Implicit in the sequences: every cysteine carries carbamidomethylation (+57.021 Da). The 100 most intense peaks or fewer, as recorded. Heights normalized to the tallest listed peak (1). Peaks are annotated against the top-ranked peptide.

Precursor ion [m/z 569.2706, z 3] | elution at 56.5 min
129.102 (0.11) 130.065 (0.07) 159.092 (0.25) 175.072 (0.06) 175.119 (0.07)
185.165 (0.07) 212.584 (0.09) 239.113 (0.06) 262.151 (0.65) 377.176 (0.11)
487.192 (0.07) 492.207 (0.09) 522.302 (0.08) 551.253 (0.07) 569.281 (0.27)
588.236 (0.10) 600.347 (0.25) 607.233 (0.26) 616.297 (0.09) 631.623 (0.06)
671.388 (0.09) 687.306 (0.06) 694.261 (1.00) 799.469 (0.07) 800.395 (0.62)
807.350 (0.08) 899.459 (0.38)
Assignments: 175.119 y1 +R; 262.151 y2 +S; 377.176 y3 +D; 492.207 y4 +D; 607.233 y5 +D; 694.261 y6 +S; 807.350 y7 +L; 522.302 b5; 800.395 b7 +YD; 899.459 b8 +V; 185.165 a2; 239.113 int(TH); 487.192 int(HAYD)
Call: LVTHAYDVLSDDDSR
Estimated confidence: 0.99
Mods: none
Calculated monoisotopic mass: 1704.7955 Da
Matched intensity: 68%
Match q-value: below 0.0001
Source protein: Molecular chaperone DnaJ (dnaJ, A0ACD4BAN5)
Location: 46-60
Neutral mass: 1704.790 Da
Residues whose order the peaks leave open: L1-A5, Y6-D7

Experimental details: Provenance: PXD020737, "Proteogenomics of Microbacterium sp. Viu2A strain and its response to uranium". The biological source of the sample is Microbacterium sp. Experimental condition: strain: Viu2A. Protease used: trypsin. Analysis was carried out on Q Exactive HF.